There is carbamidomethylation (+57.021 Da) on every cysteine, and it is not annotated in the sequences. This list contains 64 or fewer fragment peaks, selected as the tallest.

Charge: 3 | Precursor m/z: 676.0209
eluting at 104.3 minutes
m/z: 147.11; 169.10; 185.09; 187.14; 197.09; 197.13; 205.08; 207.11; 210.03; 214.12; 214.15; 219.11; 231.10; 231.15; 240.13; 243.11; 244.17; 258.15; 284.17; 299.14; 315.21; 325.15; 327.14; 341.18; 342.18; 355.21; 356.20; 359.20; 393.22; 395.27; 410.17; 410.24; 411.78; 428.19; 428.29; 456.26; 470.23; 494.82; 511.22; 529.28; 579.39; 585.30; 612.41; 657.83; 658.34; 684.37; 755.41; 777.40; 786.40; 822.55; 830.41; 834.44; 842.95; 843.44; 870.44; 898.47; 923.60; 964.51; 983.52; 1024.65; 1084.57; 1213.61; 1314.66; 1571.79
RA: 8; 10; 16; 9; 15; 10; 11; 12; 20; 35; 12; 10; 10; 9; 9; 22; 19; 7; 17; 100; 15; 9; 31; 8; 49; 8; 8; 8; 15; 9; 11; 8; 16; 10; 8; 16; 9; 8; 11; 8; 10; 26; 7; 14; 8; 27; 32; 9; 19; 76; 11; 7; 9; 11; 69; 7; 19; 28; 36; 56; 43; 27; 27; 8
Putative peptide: VNQIGSLTETLDAVETAHK 0.99
PTMs: none
Elemental formula: C86H144N24O32
Precursor error: +1.5 ppm
Cleavages seen: 15 of 18
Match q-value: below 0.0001
Measured neutral mass: 2025.041 Da
Order taken from the database: V1-N2, G5-L7
Annotation:
y1: 147.11
b2-NH3: 197.09
b2: 214.12
internal TE: 231.10
internal IGS-H2O: 240.13
internal NQ: 243.11
internal IGS: 258.15
y2: 284.17
b3-NH3: 325.15
b3: 342.18
y3: 355.21
internal NQI: 356.20
internal GSLT: 359.20
y4: 456.26
y5: 585.30
y12^2: 657.83
y6: 684.37
y7: 755.41
y15-H2O^2: 777.40
y15^2: 786.40
y16-NH3^2: 834.44
y16^2: 842.95
y16^2 13C: 843.44
y8: 870.44
y17-NH3^2: 898.47
y9: 983.52
y10: 1084.57
y11: 1213.61
y12: 1314.66
y15: 1571.79
Likely co-fragmented peptide: YYTTPLALIAPK, charge 2, m/z 675.89; its peaks: y2 244.17, y3 315.21, b2 327.14, b3 428.19, y4 428.29, y6 612.41, y8 822.55, y9 923.60, y10 1024.65

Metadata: Enzyme: trypsin. What were the spectra measured on? Q Exactive.